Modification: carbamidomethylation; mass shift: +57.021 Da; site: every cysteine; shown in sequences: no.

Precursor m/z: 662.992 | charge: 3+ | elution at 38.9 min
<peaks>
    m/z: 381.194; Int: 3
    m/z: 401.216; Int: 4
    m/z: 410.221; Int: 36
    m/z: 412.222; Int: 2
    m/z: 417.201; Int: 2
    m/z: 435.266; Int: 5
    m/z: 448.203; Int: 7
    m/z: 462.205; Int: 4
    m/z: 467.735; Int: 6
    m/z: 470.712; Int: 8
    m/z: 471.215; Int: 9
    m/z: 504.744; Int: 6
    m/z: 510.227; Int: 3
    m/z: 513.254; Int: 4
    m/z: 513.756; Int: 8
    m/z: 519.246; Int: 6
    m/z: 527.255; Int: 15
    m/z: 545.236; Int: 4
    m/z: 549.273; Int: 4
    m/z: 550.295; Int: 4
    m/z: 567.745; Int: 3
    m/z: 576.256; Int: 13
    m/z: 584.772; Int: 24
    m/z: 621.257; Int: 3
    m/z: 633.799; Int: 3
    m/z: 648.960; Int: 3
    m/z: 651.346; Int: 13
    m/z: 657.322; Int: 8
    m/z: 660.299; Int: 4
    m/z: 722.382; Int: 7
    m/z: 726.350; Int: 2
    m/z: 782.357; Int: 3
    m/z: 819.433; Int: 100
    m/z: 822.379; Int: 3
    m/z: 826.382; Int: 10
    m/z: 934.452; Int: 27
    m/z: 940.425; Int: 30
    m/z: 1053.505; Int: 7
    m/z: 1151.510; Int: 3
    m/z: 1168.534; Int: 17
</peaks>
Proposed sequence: GTGPHVNYNIDPATDFLR
Estimated probability: 0.99
Modifications: none
Matched intensity: 85%
Cleavages seen: 9 of 17
From protein: Lysin B (9, Q9B0B2)
Organism: Mycobacterium phage
Observed mass: 1985.954 Da
Stretches of unproven order: G1-V6, N7-Y8, F16-R18
Peaks accounted for:
y7-H2O 2+ 401.22
y7 2+ 410.22
y3 435.27
b9-NH3 2+ 462.21
y8 2+ 467.74
b9 2+ 470.71
b9 2+ isotope 471.22
b10 2+ 527.26
b6 549.27
y4 550.30
b11-NH3 2+ 576.26
b11 2+ 584.77
y5 651.35
precursor-NH3 3+ 657.32
b13-NH3 2+ 660.30
y6 722.38
y7 819.43
b8 826.38
y8 934.45
b9 940.43
b10 1053.51
b11-NH3 1151.51
b11 1168.53

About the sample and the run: Sample species: Mycobacterium phage Bxb1. Highly purified mycobacteriophage Bxb1 particles were digested to identify the proteins associated with the phage particle. A single run of purified phage particles was analysed. Pelleted phage particles lysed in 5% SDS/TEAB, S-trap trypsin digestion, desalting; nanoElute 2 with Aurora C18 column, 60 min gradient, timsTOF Pro 2 DDA-PASEF. Recorded for this sample: material: purified phage particles; extract: SDS lysate, S-trap tryptic digest. The sample was digested using trypsin. MS instrument: timsTOF Pro 2.